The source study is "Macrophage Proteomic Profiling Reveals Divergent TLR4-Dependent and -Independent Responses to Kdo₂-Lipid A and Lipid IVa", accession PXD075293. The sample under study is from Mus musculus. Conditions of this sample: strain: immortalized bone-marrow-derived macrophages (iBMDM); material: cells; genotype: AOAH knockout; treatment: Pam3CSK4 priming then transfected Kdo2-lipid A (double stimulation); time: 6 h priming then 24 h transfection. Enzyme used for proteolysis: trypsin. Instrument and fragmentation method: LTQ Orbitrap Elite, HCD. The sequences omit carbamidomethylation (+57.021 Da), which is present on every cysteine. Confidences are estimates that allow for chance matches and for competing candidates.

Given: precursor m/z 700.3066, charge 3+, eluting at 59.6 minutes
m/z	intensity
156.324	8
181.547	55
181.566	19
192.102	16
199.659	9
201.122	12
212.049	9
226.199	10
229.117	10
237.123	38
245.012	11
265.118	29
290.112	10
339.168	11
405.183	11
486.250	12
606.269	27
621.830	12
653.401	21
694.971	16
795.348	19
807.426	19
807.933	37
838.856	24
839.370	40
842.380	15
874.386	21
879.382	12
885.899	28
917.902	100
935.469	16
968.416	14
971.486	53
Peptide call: YTSASGDEM[Oxidation]VSLKDYCTR (fairly high, 90%)
Chemical formula: C86H135N23O34S2 | Matched intensity: 40% | Cleavages seen: 6 of 17 | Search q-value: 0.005 | Protein: Heat shock protein HSP 90-alpha (Hsp90aa1, P07901) | Organism: Mus musculus | Observed mass: 2097.898 Da | Cleavage: one end was not made by the enzyme | Order taken from the database: G6-L12, K13-R18
What each peak is: 237.123 is a2, 265.118 is b2, 405.183 is b4-H2O, 795.348 is y13^2, 838.856 is y14^2, 842.380 is y6, 874.386 is y15^2, 885.899 is y16-CH4SO^2, 917.902 is y16^2, 968.416 is y17^2